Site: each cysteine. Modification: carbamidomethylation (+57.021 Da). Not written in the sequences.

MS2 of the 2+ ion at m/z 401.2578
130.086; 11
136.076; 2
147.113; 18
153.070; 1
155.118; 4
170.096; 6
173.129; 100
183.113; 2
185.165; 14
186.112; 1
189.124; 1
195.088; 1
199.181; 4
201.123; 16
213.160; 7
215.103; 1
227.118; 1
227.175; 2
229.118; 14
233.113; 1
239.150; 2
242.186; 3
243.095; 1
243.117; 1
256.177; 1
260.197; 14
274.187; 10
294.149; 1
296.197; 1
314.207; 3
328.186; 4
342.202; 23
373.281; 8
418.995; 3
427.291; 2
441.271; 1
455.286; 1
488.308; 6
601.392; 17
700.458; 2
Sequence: TVLDLLK [secure]
Formula: C37H68N8O11 | Share of listed intensity explained: 87% | Bond coverage: 6 of 6 | Observed mass: 800.501 Da
Peak annotations: 130.086 [y1-17], 147.113 [y1], 173.129 [a2], 183.113 [b2-18], 185.165 [int(VL-28)], 199.181 [int(LL-28)], 201.123 [b2], 213.160 [int(VL)], 227.175 [int(LL)], 229.118 [int(LD)], 242.186 [y2-18], 260.197 [y2], 296.197 [b3-18], 314.207 [b3], 328.186 [int(VLD)], 342.202 [int(LDL)], 373.281 [y3], 441.271 [int(VLDL)], 455.286 [int(LDLL)], 488.308 [y4], 601.392 [y5], 700.458 [y6]

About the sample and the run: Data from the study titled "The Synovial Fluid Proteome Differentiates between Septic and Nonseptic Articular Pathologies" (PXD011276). Biological source: Equus caballus. Sample details: material: synovial fluid; health: healthy; collection: post mortem, abattoir; extract: ProteoMiner low-abundance protein enrichment, on-bead tryptic digest. Proteins were proteolysed with trypsin. The mass spectrometer was Q Exactive.